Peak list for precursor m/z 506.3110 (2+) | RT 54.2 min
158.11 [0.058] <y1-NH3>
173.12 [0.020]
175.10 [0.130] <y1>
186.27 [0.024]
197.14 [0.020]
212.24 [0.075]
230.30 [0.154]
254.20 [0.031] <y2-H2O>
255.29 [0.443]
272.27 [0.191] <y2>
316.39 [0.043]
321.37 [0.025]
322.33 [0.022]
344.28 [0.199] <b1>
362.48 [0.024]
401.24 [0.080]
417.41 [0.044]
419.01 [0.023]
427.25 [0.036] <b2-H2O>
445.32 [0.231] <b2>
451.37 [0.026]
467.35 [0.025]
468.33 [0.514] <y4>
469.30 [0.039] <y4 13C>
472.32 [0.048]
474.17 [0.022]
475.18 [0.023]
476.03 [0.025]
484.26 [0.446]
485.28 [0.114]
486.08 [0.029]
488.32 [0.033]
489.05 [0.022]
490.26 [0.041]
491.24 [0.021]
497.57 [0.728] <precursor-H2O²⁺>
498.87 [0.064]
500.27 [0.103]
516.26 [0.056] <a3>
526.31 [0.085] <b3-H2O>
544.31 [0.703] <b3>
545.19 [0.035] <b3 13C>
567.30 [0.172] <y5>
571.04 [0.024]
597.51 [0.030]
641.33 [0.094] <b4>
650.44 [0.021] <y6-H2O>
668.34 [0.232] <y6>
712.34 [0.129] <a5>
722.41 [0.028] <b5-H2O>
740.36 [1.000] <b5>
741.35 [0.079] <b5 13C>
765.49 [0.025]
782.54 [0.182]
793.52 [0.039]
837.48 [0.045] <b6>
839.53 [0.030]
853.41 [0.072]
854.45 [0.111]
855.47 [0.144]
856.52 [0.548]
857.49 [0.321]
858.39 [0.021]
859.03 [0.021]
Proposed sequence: (+229.16)-NTVPVPR
Confidence: confident, 99%
Mods: a TMT 6/10/11-plex tag on the N-terminus; Calculated mass: 1010.6076 Da; Mass error: -0.1 ppm; Matched intensity: 57%; Backbone bonds with an ion: 6 of 6; Source protein: Splicing factor 3B subunit 2 (PAPYR_4413, A0ABQ8UMZ3); Protein positions: 146-152; Precursor neutral mass: 1010.607 Da

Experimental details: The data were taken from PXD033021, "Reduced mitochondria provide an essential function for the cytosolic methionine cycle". Species: Paratrimastix pyriformis. Experimental condition: material: cells; tmt channels: differential centrifugation subcellular fractions (LOPIT). Digested with trypsin. Spectra were recorded on Orbitrap Fusion using CID fragmentation. MS2 resolution: low (0.5 m/z tolerance).